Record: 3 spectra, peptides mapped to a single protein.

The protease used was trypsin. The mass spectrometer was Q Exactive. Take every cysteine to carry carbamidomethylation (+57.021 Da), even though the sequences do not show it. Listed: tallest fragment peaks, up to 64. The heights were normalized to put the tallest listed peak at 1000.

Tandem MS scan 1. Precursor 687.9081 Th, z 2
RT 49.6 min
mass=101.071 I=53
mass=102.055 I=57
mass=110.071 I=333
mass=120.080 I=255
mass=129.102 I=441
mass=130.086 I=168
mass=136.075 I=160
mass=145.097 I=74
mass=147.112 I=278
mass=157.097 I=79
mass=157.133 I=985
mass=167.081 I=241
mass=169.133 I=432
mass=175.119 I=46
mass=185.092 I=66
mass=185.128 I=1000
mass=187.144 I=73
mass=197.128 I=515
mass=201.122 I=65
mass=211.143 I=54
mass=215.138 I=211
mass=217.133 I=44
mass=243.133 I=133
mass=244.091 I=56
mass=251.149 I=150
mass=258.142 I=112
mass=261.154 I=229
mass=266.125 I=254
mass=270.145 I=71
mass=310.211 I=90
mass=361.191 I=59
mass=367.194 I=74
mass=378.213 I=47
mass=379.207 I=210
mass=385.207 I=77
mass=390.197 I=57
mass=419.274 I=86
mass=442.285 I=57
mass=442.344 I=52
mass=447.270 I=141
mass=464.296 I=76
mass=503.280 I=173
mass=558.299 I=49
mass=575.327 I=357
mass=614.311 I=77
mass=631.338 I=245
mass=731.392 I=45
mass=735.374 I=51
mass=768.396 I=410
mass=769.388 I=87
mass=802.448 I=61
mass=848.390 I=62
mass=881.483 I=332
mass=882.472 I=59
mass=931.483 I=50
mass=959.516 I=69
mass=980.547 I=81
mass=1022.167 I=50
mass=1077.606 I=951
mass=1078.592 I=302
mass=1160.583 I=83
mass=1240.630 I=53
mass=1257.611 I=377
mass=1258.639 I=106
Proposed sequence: ALLPVLHQINEK [0.99]
Annotated peaks: [(185.13, "b2"), (157.13, "a2"), (1077.61, "y9"), (197.13, "internal PV"), (129.10, "y1-H2O"), (169.13, "internal PV-CO"), (768.40, "y6"), (575.33, "internal PVLHQ"), (110.07, "immonium H"), (881.48, "y7"), (147.11, "y1"), (266.13, "internal HQ"), (631.34, "y5"), (379.21, "internal LHQ"), (503.28, "y4"), (130.09, "y1-NH3"), (251.15, "internal LH"), (447.27, "internal PVLH"), (258.14, "y2-H2O"), (310.21, "internal LPV"), (980.55, "y8"), (614.31, "y5-NH3"), (390.20, "y3"), (102.06, "immonium E"), (244.09, "internal NE"), (211.14, "internal LP"), (101.07, "immonium Q")]

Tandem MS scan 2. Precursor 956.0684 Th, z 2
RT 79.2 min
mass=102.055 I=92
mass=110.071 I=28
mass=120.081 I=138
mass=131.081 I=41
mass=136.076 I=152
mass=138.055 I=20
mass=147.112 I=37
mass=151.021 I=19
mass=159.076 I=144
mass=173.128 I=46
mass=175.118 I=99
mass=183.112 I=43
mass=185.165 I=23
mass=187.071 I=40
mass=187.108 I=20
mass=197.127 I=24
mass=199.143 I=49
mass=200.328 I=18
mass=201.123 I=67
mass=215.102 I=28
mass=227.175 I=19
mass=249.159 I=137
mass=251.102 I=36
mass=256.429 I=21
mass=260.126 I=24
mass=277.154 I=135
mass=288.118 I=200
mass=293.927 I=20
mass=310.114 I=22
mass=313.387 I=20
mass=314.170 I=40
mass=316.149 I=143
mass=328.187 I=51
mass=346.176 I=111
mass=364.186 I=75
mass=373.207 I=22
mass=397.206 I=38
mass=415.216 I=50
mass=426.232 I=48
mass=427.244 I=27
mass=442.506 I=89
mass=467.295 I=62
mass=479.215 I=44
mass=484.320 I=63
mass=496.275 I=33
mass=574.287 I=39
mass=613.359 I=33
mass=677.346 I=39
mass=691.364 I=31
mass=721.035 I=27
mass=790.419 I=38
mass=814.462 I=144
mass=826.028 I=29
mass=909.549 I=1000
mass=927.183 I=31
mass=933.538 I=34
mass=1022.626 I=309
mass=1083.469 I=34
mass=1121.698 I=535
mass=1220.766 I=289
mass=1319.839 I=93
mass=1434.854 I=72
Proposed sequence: IYSLDVVVIPTNLPVIR [0.99]
Annotated peaks: [(909.55, "y8"), (1121.70, "y10"), (1022.63, "y9"), (1220.77, "y11"), (136.08, "immonium Y"), (316.15, "internal SLD"), (249.16, "a2"), (277.15, "b2"), (346.18, "b3-H2O"), (175.12, "y1"), (1319.84, "y12"), (364.19, "b3"), (1434.85, "y13"), (201.12, "internal SL"), (484.32, "y4"), (467.30, "y4-NH3"), (328.19, "internal LDV"), (415.22, "internal SLDV"), (199.14, "internal VV"), (426.23, "internal IPTN"), (173.13, "internal SL-CO"), (479.22, "internal YSLD"), (183.11, "internal SL-H2O"), (314.17, "internal DVV"), (574.29, "b5-H2O"), (251.10, "internal YS"), (691.36, "b6"), (215.10, "internal DV"), (197.13, "internal PV"), (187.11, "internal DV-CO")]

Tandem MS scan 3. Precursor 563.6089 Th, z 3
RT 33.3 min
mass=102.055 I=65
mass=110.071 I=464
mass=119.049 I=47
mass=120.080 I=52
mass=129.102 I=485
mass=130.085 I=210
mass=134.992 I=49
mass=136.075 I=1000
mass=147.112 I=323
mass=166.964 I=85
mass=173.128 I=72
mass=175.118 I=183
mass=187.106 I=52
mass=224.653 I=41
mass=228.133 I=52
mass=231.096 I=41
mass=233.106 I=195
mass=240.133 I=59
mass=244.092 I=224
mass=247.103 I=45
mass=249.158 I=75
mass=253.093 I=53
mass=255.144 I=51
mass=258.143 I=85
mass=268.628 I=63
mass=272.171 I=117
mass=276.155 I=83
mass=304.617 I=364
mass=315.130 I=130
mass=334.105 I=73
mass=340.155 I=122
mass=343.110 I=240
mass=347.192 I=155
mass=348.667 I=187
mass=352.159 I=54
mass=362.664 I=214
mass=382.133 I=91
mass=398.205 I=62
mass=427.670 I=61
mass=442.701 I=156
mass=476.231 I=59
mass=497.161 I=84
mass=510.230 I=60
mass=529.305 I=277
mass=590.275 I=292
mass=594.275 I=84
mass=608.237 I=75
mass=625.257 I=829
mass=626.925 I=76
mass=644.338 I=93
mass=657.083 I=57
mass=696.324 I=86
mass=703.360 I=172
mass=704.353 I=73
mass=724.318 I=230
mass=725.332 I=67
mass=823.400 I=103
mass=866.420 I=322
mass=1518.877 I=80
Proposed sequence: KDEHDVVYLNEAEK [0.99]
Annotated peaks: [(136.08, "immonium Y"), (625.26, "b5"), (129.10, "y1-H2O"), (110.07, "immonium H"), (304.62, "b5-NH3²⁺"), (147.11, "y1"), (866.42, "y7"), (590.28, "y5"), (724.32, "b6"), (244.09, "internal NE"), (362.66, "b6²⁺"), (130.09, "y1-NH3"), (703.36, "y6"), (347.19, "y3"), (315.13, "internal NEA"), (823.40, "b7"), (382.13, "internal DEH"), (696.32, "a6"), (258.14, "y2-H2O"), (497.16, "internal DEHD"), (276.16, "y2"), (608.24, "b5-NH3"), (102.06, "immonium E"), (510.23, "b4"), (476.23, "y4"), (352.16, "internal HDV"), (253.09, "internal HD"), (228.13, "internal LN"), (247.10, "b4-NH3²⁺")]

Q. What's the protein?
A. Protein translocase subunit SecA (secA, A0AA87NRB2, Treponema medium).

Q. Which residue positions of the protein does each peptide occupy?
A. ALLPVLHQINEK (21-32), IYSLDVVVIPTNLPVIR (411-427), KDEHDVVYLNEAEK (428-441).

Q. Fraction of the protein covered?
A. Covered: 43 of 915 residues = 5%.